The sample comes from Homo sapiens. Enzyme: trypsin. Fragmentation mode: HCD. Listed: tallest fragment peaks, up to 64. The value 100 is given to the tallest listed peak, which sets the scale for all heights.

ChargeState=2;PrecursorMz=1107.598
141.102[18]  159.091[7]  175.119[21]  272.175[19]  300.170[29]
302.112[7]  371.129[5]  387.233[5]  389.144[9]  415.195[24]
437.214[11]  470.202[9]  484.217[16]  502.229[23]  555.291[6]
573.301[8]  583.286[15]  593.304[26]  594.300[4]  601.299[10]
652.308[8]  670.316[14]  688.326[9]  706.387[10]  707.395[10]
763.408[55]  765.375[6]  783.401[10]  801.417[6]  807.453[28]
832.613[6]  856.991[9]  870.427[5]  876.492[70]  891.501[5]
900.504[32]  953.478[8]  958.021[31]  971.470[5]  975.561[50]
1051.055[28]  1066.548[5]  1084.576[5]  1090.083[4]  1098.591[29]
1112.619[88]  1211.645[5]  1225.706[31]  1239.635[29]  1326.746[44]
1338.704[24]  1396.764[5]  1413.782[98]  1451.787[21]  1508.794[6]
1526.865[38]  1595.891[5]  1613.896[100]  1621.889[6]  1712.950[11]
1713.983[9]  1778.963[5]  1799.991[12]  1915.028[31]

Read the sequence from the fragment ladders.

In neutral form, the 2+ precursor at m/z 1107.598 has a mass of 2213.181 Da.

y ladder, starting at 19.018 for water plus a proton, read from the C-terminus:
y1 175.119: +156.101 = R
y3 437.214: +262.095 = tentatively D + F, or M + M, order unknown
y? 593.304: +156.090 = tentatively R, or G + V, order unknown
y? 706.387: +113.083 = L/I
y? 763.408: +57.021 = G
y? 876.492: +113.084 = L/I
y? 975.561: +99.069 = V
y? 1112.619: +137.058 = H
y? 1225.706: +113.087 = L/I
y? 1326.746: +101.040 = T
y? 1413.782: +87.036 = S
y? 1526.865: +113.083 = L/I
y? 1613.896: +87.031 = S
y? 1799.991: +186.095 = tentatively W, or S + V, order unknown
y? 1915.028: +115.037 = D
Delta (MH+ - last y): 299.16 = tentatively L/I + W, order unknown

We read the b series from the N-terminus, starting from a proton (1.007):
b2 300.170: +299.163 = tentatively L/I + W, order unknown
b3 415.195: +115.025 = D
b4 502.229: +87.034 = S
b5 601.299: +99.070 = V
b6 688.326: +87.027 = S
b7 801.417: +113.091 = L/I
b? 1239.635: +438.218 = an unread stretch
b? 1338.704: +99.069 = V
b? 1451.787: +113.083 = L/I
b? 1621.889: +170.102 = tentatively A + V, or G + L/I, order unknown

These singly charged ions give only part of the sequence: [gap 299.163]DSVSLSTLHVLGL[gap 156.090][gap 262.095]R. Leu and Ile weigh the same, so both are written L.

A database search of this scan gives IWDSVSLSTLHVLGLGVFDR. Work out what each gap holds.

Gap 299.163 -> IW (299.163)
Gap 156.090 -> GV (156.090)
Gap 262.095 -> FD (262.095)
The whole peptide comes to 2213.184 Da, against 2213.181 measured.

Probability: 0.99
Assignments: Imm-W at 159.091 | y1 at 175.119 | a2 at 272.175 | b2 at 300.170 | int(WD) at 302.112 | int(WDS) at 389.144 | b3 at 415.195 | y3 at 437.214 | b4-H2O at 484.217 | b4 at 502.229 | a5 at 573.301 | b5-H2O at 583.286 | y5 at 593.304 | b5 at 601.299 | b6-H2O at 670.316 | b6 at 688.326 | y6 at 706.387 | y13²⁺ at 707.395 | y7 at 763.408 | b7-H2O at 783.401 | b7 at 801.417 | y15²⁺ at 807.453 | y16²⁺ at 856.991 | b8-H2O at 870.427 | y8 at 876.492 | y17-H2O²⁺ at 891.501 | y17²⁺ at 900.504 | y18²⁺ at 958.021 | y9 at 975.561 | y19²⁺ at 1051.055 | p-H2O²⁺ at 1098.591 | y10 at 1112.619 | a11 at 1211.645 | y11 at 1225.706 | b11 at 1239.635 | y12 at 1326.746 | b12 at 1338.704 | y13-NH3 at 1396.764 | y13 at 1413.782 | b13 at 1451.787 | y14 at 1526.865 | y15-H2O at 1595.891 | y15 at 1613.896 | b15 at 1621.889 | y17 at 1799.991 | y18 at 1915.028